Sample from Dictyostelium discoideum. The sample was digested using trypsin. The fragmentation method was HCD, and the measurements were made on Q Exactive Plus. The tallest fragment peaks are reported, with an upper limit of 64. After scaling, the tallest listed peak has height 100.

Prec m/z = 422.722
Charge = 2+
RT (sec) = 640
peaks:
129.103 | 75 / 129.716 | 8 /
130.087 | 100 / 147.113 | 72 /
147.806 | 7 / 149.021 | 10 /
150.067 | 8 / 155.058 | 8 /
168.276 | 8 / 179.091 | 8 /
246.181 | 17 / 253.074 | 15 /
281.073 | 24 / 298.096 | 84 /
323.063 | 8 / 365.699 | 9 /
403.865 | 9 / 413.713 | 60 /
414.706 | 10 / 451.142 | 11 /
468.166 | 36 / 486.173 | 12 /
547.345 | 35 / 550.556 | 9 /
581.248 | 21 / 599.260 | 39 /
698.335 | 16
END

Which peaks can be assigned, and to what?
147.11 [y1 +K]; 246.18 [y2 +V]; 547.35 [y5 +STL]; 298.10 [b2 +C[+57.0215]H]; 486.17 [b4 +ST]; 599.26 [b5 +L]; 698.34 [b6 +V]; 129.10 [y1-H2O]; 130.09 [y1-NH3]; 468.17 [b4-H2O]; 581.25 [b5-H2O]; 413.71 [precursor-H2O++]

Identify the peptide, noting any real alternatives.
C[+57.0215]HSTLVK
Confidence in the match: 95%

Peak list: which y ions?
y1, y2 and y5.

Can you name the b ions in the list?
b2, b4, b5 and b6.